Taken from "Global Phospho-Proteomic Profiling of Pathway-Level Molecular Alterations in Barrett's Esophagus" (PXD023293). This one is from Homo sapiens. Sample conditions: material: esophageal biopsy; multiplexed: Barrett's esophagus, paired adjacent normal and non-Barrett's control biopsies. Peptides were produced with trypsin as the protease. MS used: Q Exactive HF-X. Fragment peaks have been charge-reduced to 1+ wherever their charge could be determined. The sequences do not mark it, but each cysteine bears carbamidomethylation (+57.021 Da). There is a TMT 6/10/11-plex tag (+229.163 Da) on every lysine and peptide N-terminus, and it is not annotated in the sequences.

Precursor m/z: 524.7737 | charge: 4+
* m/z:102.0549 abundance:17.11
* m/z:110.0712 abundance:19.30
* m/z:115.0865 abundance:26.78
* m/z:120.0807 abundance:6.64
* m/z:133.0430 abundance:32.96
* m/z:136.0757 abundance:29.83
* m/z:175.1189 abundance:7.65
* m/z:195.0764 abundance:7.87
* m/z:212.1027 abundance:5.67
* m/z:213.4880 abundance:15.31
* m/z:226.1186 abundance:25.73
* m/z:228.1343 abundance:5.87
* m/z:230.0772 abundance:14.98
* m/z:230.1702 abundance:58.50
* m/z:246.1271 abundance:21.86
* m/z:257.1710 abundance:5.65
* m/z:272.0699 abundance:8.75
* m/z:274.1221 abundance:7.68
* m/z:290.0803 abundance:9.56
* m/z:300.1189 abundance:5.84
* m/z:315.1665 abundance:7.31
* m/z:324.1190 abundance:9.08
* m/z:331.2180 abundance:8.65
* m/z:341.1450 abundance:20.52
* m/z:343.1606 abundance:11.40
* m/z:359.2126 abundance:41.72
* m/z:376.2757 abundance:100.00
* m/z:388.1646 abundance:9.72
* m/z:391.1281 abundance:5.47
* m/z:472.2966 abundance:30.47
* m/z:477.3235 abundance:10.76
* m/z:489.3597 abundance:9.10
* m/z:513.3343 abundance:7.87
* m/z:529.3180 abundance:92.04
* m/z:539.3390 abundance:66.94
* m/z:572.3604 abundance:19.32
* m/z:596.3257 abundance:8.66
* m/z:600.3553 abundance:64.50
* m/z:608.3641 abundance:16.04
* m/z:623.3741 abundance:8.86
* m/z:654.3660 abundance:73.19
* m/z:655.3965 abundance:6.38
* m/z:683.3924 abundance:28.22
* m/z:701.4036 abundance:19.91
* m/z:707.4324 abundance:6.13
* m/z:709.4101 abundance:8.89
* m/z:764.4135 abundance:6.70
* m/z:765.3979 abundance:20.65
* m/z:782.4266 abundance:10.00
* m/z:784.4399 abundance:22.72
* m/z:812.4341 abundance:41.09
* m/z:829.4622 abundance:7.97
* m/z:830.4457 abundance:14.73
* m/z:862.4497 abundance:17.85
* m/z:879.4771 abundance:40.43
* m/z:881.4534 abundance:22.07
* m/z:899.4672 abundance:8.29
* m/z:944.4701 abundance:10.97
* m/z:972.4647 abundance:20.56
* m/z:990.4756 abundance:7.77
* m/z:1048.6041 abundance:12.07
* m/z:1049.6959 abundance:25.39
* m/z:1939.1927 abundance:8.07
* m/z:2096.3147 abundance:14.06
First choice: ELGATECINPQDYK [99%]
Elemental formula: C85[13C]8H148N20[15N]2O30S | Monoisotopic mass: 2095.0662 Da | Precursor error: -0.2 ppm | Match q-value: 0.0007 | Neutral mass: 2095.066 Da | Order not fixed by the main ion series: I8-N9
Fragment matches: 376.2757 = y1, 539.3390 = y2, 654.3660 = y3, 782.4266 = y4, 879.4771 = y5, 359.2126 = b1, 472.2966 = b2, 529.3180 = b3, 600.3553 = b4, 701.4036 = b5, 830.4457 = b6, 990.4756 = b7, 764.4135 = y4-H2O, 765.3979 = y4-NH3, 862.4497 = y5-NH3, 683.3924 = b5-H2O, 812.4341 = b6-H2O, 972.4647 = b7-H2O, 331.2180 = a1, 572.3604 = a4, 212.1027 = int. NP, 226.1186 = int. PQ, 228.1343 = int. IN, 246.1271 = int. CI-CO, 272.0699 = int. EC-H2O, 274.1221 = int. CI, 290.0803 = int. EC, 341.1450 = int. PQD, 388.1646 = int. CIN, 391.1281 = int. TEC, 102.0549 = immonium E, 133.0430 = immonium C(cam), 136.0757 = immonium Y, 230.1702 = intact tag